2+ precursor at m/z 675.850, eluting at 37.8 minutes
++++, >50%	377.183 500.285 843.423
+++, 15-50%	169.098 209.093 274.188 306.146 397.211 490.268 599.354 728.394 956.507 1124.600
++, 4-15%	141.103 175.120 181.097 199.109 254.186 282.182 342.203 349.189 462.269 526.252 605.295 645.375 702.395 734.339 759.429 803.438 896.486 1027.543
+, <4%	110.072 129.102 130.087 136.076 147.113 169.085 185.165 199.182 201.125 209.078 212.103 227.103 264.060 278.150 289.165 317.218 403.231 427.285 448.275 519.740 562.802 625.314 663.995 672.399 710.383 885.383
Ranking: {"EPPALDEVPEVR": "99%"}
PTMs: none
Calculated monoisotopic mass: 1349.6827 Da
Explained intensity: 82%
Bond coverage: 10 of 11
Species: Homo sapiens
Order not fixed by the main ion series: E1-P2
Annotated peaks: 175.120: y1, 274.188: y2, 403.231: y3, 500.285: y4, 599.354: y5, 728.394: y6, 843.423: y7, 956.507: y8, 1027.543: y9, 1124.600: y10, 562.802: y10++, 227.103: b2, 710.383: y6-H2O, 209.093: b2-H2O, 306.146: b3-H2O, 377.183: b4-H2O, 490.268: b5-H2O, 605.295: b6-H2O, 734.339: b7-H2O, 199.109: a2, 141.103: int. PA-CO, 169.098: int. PA, 282.182: int. PAL, 397.211: int. PALD, 526.252: int. PALDE

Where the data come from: Organism of origin: Homo sapiens. The fragmentation method was HCD.